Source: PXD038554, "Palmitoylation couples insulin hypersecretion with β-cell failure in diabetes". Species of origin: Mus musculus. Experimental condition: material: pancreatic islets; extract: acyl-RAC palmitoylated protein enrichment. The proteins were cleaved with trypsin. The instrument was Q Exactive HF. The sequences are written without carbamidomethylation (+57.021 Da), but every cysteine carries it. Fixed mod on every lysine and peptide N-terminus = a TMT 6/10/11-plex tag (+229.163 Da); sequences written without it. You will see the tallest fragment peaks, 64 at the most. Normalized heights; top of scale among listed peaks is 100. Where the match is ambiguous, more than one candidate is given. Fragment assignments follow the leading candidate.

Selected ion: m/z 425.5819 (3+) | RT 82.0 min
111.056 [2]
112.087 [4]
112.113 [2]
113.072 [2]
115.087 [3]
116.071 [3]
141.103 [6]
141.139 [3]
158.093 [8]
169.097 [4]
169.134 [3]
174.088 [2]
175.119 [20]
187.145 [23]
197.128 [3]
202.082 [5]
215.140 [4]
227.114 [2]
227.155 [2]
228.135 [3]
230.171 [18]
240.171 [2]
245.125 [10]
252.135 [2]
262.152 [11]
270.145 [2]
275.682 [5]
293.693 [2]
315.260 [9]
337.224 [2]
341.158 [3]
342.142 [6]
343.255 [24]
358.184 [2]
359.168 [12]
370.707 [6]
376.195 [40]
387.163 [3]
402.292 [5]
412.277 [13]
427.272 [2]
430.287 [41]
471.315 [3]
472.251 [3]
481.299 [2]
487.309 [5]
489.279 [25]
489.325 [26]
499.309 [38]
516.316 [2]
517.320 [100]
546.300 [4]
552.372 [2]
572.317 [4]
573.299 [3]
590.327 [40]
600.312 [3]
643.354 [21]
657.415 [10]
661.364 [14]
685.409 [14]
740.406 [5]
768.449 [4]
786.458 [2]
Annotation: y1 +R = 175.119, y2 +S = 262.152, y3 +N = 376.195, y4 +L = 489.279, y5 +T = 590.327, y6 +A = 661.364, b1 +L = 343.255, b2 +S = 430.287, b3 +S = 517.320, b5 +PA = 685.409, b6 +T = 786.458, y1-NH3 = 158.093, y2-NH3 = 245.125, y3-H2O = 358.184, y3-NH3 = 359.168, y4-NH3 = 472.251, y5-H2O = 572.317, y5-NH3 = 573.299, y6-H2O = 643.354, y7-H2O = 740.406, y7-H2O 2+ = 370.707, b2-H2O = 412.277, b3-H2O = 499.309, b6-H2O = 768.449, a1 = 315.260, a2 = 402.292, a3 = 489.325, a5 = 657.415, PA-CO internal = 141.103, PA internal = 169.097, NS-CO internal = 174.088, TL-CO internal = 187.145, TL-H2O internal = 197.128, NS internal = 202.082, TL internal = 215.140, LN internal = 228.135, PAT-H2O internal = 252.135, PAT internal = 270.145, immonium R-NH3 = 112.087, tag ion = 230.171
Best candidate: LSSPATLNSR
How sure: very high
Also possible: n/a
PTMs: only the fixed ones
Formula: C51[13C]4H96N15[15N]O18
Mass error: +3.6 ppm
Backbone bonds with an ion: 9 of 9
Protein: Trypsin (P00761)
Observed mass: 1273.724 Da
Residues the ladder does not order: none